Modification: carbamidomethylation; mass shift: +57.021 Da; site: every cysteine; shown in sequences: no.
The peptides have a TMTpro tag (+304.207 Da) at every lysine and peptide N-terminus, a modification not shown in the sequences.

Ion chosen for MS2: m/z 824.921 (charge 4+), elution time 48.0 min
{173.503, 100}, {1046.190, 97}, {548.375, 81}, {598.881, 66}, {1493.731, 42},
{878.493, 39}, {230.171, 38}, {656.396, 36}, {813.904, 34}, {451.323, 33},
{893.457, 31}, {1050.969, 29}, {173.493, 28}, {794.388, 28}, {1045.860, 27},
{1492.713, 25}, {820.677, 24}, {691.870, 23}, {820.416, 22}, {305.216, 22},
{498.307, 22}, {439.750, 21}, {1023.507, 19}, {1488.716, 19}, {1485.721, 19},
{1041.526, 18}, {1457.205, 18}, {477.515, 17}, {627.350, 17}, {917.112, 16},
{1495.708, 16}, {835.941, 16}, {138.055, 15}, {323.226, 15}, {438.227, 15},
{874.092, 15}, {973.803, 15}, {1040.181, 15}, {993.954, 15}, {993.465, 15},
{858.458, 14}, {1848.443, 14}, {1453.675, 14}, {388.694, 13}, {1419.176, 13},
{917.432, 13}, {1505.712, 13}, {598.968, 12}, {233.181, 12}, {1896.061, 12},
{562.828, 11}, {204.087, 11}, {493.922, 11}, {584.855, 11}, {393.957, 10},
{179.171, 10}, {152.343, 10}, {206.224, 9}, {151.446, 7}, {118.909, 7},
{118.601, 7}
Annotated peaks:
451.323: y1 +K
548.375: y2 +P
598.881: y5 2+ +SKE
656.396: y6 2+ +D
835.941: y9 2+ +EDD
893.457: y10 2+ +D
498.307: b3 2+ +KEE
562.828: b4 2+ +E
627.350: b5 2+ +E
691.870: b6 2+ +E
813.904: b8 2+ +ED
993.465: b11 2+ +EDD
1050.969: b12 2+ +D
874.092: b14 3+ +SK
917.112: b15 3+ +E
820.416: precursor-H2O 4+
820.677: precursor-NH3 4+
305.216: whole tag
Top candidate: KEEEEEEDEDDDSKEPK - very strong
Mods: only the fixed ones | Chemical formula: C114[13C]28H226N24[15N]8O55 | Monoisotopic mass: 3295.6573 Da | Share of listed intensity explained: 37% | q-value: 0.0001 | From protein: Chromodomain-helicase-DNA-binding protein 4 (Chd4, Q6PDQ2) | Location: 126-142 | Organism: Mus musculus | Order not shown by the fragments: K1-E3, E9-D11, S13-K14

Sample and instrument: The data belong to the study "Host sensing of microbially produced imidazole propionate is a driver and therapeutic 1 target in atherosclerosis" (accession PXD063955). Organism(s): Mus musculus. Proteins were digested with trypsin. Instrument: Orbitrap Fusion, HCD.